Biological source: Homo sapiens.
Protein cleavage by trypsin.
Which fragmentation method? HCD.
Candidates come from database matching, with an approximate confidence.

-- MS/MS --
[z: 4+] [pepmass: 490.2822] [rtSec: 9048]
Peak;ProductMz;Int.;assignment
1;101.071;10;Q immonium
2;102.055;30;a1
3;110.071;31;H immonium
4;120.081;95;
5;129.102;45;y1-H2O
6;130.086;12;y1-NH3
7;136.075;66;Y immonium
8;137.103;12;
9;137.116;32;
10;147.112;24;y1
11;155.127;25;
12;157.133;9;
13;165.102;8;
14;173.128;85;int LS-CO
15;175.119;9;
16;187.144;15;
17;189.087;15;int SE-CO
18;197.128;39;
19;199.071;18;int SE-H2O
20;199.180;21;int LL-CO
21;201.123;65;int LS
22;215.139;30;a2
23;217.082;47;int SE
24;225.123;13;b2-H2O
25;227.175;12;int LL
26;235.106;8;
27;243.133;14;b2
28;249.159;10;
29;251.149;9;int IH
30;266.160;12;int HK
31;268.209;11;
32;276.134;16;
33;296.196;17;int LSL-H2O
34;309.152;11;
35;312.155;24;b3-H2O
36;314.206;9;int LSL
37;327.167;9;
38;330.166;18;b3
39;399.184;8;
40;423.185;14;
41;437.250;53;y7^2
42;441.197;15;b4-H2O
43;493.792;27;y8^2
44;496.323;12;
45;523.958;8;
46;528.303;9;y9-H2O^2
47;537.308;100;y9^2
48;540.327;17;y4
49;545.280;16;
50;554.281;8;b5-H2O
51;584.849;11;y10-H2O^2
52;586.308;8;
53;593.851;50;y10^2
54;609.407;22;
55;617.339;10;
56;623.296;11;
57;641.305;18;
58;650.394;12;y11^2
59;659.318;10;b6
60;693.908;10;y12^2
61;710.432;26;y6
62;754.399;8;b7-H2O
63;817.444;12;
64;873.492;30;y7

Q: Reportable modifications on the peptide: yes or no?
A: No, none to report.

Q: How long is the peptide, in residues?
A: Peptide length = 17 residues.

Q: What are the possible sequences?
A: ELSELSLLSLYGIHKQK
Match probability: 99%

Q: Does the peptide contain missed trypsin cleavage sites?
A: Missed sites: 1, after K15.

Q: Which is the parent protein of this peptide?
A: Prostatic acid phosphatase (ACP3, P15309), residues 237 to 253.

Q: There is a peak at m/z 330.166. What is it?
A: At m/z 330.166: b3, corresponding to the first 3 residues (ELS), charge 1+.

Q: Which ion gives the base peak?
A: The peak at m/z 537.308 is y9^2: the last 9 residues (SLYGIHKQK), charge 2+.